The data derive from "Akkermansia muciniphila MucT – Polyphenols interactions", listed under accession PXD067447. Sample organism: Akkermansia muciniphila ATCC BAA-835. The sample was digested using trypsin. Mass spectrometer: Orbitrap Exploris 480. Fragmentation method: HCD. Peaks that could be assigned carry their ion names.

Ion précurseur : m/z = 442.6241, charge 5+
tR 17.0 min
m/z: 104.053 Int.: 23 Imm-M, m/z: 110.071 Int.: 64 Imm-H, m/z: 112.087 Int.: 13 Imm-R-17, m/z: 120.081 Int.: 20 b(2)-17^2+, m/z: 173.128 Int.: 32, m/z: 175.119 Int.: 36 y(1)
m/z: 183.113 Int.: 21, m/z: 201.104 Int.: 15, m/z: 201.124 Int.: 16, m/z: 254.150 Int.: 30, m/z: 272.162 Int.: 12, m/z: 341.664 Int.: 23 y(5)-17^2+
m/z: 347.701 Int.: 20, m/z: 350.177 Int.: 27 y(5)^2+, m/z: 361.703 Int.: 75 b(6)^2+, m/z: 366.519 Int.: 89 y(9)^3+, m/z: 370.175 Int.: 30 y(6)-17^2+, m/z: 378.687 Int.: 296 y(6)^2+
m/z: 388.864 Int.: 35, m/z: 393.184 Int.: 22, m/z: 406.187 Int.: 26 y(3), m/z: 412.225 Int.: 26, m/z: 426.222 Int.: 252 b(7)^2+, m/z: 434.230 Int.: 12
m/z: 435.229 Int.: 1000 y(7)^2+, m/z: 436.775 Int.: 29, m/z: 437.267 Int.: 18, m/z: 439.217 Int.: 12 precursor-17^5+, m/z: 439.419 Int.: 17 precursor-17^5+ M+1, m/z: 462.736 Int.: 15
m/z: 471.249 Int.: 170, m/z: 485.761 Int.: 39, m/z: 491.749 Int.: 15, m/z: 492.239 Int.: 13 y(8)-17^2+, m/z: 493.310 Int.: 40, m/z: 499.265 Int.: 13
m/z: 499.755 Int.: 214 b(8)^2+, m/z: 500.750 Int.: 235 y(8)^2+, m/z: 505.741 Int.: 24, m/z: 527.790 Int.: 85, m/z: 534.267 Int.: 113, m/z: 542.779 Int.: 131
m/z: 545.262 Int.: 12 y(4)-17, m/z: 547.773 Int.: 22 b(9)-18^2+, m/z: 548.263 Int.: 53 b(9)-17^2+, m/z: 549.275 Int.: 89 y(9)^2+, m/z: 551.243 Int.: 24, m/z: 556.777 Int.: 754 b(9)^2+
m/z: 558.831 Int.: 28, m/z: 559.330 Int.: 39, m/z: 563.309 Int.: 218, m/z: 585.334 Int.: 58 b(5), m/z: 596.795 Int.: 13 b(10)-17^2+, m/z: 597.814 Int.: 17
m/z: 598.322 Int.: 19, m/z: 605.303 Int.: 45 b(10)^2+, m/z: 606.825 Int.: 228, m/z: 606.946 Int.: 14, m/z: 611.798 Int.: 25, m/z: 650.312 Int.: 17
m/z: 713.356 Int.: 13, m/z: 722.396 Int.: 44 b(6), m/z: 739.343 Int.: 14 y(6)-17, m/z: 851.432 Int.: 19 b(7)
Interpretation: RVSELHEFNPMLGHRGC(pam)R
Confidence: 0.75
Observed mass: 2208.084 Da